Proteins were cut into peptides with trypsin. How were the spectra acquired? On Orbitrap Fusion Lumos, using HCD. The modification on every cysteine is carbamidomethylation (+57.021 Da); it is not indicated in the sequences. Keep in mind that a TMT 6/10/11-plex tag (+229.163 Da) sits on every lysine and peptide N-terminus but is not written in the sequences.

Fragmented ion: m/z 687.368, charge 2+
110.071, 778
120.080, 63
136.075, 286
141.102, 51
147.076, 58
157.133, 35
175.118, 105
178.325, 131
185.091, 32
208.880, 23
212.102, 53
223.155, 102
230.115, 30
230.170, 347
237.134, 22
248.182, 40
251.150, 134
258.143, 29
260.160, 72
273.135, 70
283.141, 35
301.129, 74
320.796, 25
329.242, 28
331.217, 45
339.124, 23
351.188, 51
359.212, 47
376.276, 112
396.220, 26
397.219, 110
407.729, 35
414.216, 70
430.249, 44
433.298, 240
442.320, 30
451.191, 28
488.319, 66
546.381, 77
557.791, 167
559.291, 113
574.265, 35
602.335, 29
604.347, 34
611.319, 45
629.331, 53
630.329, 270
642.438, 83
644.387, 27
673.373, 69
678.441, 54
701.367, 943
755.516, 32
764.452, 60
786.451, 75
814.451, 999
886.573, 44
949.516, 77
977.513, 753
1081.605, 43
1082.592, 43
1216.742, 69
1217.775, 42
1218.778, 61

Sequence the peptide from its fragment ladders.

The precursor ion (m/z 687.368, charge 2+) has a neutral mass of 1372.721 Da.

The y ladder begins at 19.018 (water plus a proton) and is read from the C-terminus:
y1 147.076: +128.058 = Q
y2 260.160: +113.084 = L/I
y3 397.219: +137.059 = H
y5 673.373: +276.154 = possibly L/I + Y
The gap from the last y ion to the whole peptide (MH+) is 700.36, which corresponds to a gap, not read here

For the b series, read from the N-terminus and start from a proton (1.007):
b1 359.212: +358.205 = E with the terminal +229.16
b2 430.249: +71.037 = A
b3 559.291: +129.042 = E
b4 630.329: +71.038 = A
b5 701.367: +71.038 = A
b6 814.451: +113.084 = L/I
b7 977.513: +163.062 = Y
Step from the final b ion to the whole peptide (MH+ - H2O): 378.21 = a gap, not read here

Peptide match EAEAAIYHLQ; calc. mass 1372.719 Da. The mass differences alone cannot distinguish L from I.

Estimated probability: 0.99
Assignments: imm H = 110.07 | imm Y = 136.08 | y1 = 147.08 | internal HL-CO = 223.16 | intact tag = 230.17 | internal HL = 251.15 | y2 = 260.16 | internal YH-CO = 273.14 | internal YH = 301.13 | a1 = 331.22 | b1 = 359.21 | y3 = 397.22 | internal IYH = 414.22 | b2 = 430.25 | b8++ = 557.79 | b3 = 559.29 | a4 = 602.34 | b4 = 630.33 | y5 = 673.37 | b5 = 701.37 | a6 = 786.45 | b6 = 814.45 | a7 = 949.52 | b7 = 977.51